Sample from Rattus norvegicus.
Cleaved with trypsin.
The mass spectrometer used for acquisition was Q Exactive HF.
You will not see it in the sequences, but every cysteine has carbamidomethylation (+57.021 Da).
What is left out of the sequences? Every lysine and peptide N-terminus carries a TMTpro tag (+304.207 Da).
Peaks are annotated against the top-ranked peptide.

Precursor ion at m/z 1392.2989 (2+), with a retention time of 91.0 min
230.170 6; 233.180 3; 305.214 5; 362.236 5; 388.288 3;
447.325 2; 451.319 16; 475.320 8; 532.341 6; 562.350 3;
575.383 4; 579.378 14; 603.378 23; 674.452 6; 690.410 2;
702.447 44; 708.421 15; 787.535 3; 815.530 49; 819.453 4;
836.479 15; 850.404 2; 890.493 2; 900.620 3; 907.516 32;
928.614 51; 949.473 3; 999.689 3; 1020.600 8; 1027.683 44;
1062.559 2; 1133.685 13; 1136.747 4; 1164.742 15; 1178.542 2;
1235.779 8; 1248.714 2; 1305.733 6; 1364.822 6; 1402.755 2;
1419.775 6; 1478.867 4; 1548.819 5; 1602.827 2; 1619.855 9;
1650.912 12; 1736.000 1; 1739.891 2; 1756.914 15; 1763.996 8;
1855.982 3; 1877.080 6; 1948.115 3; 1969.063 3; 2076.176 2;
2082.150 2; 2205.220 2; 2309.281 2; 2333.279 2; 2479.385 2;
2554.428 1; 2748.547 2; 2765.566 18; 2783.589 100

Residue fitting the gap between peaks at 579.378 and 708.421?
Spacing 129.043 -> glutamate (E), residue mass 129.043.

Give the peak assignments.
ion	m/z
y1 +K	451.319
y2 +Q	579.378
y3 +E	708.421
y4 +Q	836.479
y5 +A	907.516
y6 +I	1020.600
y7 +L	1133.685
y8 +D	1248.714
y9 +G	1305.733
y10 +N	1419.775
y11 +E	1548.819
y12 +A	1619.855
y13 +H	1756.914
y14 +V	1855.982
y15 +L	1969.063
y16 +I	2082.150
y19 +GAV	2309.281
b1 +G	362.236
b2 +L	475.320
b3 +G	532.341
b4 +A	603.378
b5 +V	702.447
b6 +I	815.530
b7 +L	928.614
b8 +V	1027.683
b9 +H	1164.742
b10 +A	1235.779
b11 +E	1364.822
b12 +N	1478.867
b14 +GD	1650.912
b15 +L	1763.996
b16 +I	1877.080
b17 +A	1948.115
b18 +Q	2076.176
b19 +E	2205.220
b20 +Q	2333.279
y2-17	562.350
y3-18	690.410
y4-17	819.453
y5-17	890.493
y10-17	1402.755
y12-17	1602.827
y13-17	1739.891
a2	447.325
a4	575.383
a5	674.452
a6	787.535
a7	900.620
a8	999.689
a9	1136.747
a15	1736.000
precursor	2783.589
whole tag	305.214

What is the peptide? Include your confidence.
GLGAVILVHAENGDLIAQEQK - 99%

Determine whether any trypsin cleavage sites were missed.
There are none.